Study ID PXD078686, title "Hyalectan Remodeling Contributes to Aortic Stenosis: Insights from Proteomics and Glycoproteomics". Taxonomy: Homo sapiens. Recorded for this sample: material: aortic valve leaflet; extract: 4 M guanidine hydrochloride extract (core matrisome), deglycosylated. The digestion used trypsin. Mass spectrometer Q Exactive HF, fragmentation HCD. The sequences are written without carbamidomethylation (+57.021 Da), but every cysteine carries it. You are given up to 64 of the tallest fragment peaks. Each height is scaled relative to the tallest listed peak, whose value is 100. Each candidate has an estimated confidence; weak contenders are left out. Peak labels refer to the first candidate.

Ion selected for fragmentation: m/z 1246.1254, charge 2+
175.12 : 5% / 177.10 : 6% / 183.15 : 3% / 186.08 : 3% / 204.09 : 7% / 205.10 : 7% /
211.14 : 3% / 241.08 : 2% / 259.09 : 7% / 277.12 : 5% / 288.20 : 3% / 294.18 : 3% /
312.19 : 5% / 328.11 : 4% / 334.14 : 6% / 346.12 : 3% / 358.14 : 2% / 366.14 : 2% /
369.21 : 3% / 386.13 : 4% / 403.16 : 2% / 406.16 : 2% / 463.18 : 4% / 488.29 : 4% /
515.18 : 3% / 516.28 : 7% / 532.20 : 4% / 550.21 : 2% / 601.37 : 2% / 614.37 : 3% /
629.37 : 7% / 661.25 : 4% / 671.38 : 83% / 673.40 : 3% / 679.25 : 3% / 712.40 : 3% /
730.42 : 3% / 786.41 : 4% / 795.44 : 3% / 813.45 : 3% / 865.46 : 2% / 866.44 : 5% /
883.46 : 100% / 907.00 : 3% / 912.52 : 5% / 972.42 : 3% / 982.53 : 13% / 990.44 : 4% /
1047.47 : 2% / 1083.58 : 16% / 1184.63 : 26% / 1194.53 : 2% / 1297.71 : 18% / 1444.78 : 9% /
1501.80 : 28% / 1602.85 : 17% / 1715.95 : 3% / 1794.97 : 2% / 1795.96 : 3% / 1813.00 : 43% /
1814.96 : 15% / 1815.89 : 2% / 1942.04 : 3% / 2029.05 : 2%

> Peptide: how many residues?
Peptide length = 23 residues.

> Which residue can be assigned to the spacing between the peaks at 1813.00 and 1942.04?
With a residue mass of 129.04, glutamate (E) matches the gap of 129.04.

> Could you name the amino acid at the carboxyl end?
Arginine, R.

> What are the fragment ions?
  175.12 y1
  288.20 y2
  614.37 y5
  671.38 y6
  786.41 y7
  883.46 y8
  982.53 y9
  1083.58 y10
  1184.63 y11
  1297.71 y12
  1444.78 y13
  1501.80 y14
  1602.85 y15
  1715.95 y16
  1813.00 y17
  907.00 y17++
  1942.04 y18
  2029.05 y19
  205.10 b2
  334.14 b3
  463.18 b4
  550.21 b5
  679.25 b6
  990.44 b9
  1047.47 b10
  1194.53 b11
  865.46 y8-H2O
  866.44 y8-NH3
  1794.97 y17-H2O
  1795.96 y17-NH3
  532.20 b5-H2O
  661.25 b6-H2O
  972.42 b9-H2O
  177.10 a2
  183.15 int. PL-CO
  211.14 int. PL
  241.08 int. EE-H2O
  259.09 int. EE
  277.12 int. FE
  294.18 int. PLT-H2O
  312.19 int. PLT
  328.11 int. EES-H2O
  346.12 int. EES
  369.21 int. PLTG
  406.16 int. FEE
  516.28 int. PLTGF
  629.37 int. PLTGFL

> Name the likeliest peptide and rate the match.
GFEESEPLTGFLTTVPDGPTQLR
Assignment confidence: 99%

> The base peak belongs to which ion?
At m/z 883.46: y8, corresponding to the last 8 residues (PDGPTQLR), charge 1+.

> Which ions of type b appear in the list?
b2, b3, b4, b5, b6, b9, b10 and b11.

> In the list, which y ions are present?
y1, y2, y5, y6, y7, y8, y9, y10, y11, y12, y13, y14, y15, y16, y17, y18 and y19.